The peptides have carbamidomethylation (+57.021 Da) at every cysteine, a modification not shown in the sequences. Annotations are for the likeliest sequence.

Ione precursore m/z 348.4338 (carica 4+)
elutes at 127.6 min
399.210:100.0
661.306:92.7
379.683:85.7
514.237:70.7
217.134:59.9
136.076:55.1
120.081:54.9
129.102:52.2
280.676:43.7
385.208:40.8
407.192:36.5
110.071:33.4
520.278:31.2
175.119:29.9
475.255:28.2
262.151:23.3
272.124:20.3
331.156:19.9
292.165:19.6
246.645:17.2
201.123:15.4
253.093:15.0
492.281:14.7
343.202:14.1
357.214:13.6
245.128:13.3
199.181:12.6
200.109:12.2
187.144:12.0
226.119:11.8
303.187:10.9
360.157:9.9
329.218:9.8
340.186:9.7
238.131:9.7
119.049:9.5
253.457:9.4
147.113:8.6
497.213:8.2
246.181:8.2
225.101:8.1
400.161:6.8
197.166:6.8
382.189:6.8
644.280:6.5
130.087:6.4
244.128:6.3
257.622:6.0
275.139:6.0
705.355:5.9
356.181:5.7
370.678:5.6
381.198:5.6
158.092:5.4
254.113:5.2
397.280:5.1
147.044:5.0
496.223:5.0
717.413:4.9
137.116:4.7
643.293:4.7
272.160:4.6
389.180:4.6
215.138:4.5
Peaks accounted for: y1 175.12, y2 262.15, y3 399.21, y3++ 200.11, y4 514.24, y4++ 257.62, y5 661.31, y5++ 331.16, y6++ 379.68, y6+++ 253.46, b2 292.17, b3 407.19, b4 520.28, y1-NH3 158.09, y2-NH3 245.13, y3-H2O 381.20, y4-H2O 496.22, y4-NH3 497.21, y5-H2O 643.29, y5-NH3 644.28, y6-H2O++ 370.68, b2-NH3 275.14, b3-H2O 389.18, a4 492.28, int. KD 244.13, int. DH 253.09, int. KDI 357.21, int. PFD 360.16, int. FDH 400.16, imm(H) 110.07, imm(F) 120.08, imm(Y) 136.08
Assignment: YKDILPFDHSR
ID confidence: 80%
Other candidates: YKN(deam)ILPFDHSR, probability 10%
Precursor neutral mass: 1389.706 Da

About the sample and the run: Sampled organism(s): Homo sapiens. Sample details: material: formalin-fixed paraffin-embedded tumor tissue; clinical group: diffuse large B-cell lymphoma; mixed: patient tumor and super-SILAC cell line standard; extract: tryptic peptides, strong anion exchange fractionation. Protein digestion was performed with trypsin. Fragmented using HCD.